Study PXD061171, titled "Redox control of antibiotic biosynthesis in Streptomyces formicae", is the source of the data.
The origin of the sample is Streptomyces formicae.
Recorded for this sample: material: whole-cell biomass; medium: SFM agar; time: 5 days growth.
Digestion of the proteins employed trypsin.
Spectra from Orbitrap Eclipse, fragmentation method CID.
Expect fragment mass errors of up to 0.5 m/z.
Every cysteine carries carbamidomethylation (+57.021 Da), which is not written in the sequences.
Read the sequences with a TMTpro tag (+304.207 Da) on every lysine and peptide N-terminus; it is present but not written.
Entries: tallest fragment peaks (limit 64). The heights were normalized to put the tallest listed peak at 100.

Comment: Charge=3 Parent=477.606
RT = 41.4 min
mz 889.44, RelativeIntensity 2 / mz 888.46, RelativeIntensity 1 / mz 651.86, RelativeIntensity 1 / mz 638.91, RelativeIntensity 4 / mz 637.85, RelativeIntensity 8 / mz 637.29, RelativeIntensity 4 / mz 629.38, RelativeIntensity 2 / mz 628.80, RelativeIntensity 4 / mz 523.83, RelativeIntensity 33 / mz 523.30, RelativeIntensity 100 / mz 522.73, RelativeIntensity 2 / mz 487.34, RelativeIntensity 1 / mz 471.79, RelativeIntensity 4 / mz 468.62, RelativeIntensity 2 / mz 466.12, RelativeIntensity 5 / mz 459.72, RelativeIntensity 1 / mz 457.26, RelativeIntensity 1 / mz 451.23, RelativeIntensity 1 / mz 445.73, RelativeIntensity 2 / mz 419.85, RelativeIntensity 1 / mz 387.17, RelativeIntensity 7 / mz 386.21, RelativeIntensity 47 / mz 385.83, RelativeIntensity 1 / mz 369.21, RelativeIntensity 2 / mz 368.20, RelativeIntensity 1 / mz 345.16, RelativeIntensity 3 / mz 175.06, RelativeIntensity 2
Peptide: RVEQLDPNR
Reliability: confident
Alternative assignments: none close
Molecular formula: C54[13C]7H104N18[15N]2O19
Share of listed intensity explained: 70%
Bonds covered: 4 of 8
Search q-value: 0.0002
Protein: TIR domain-containing protein (KY5_1256, A0A291Q477)
Location: 111-119
Taxon: Streptomyces formicae
Precursor neutral mass: 1429.796 Da
Stretches of unproven order: R1-E3, Q4-L5, P7-N8
Peak assignments: 386.21 (y3) | 345.16 (b3++) | 466.12 (b5++) | 523.30 (b6++) | 628.80 (b8++) | 471.79 (p-H2O+++) | 387.17 (y3 iso1)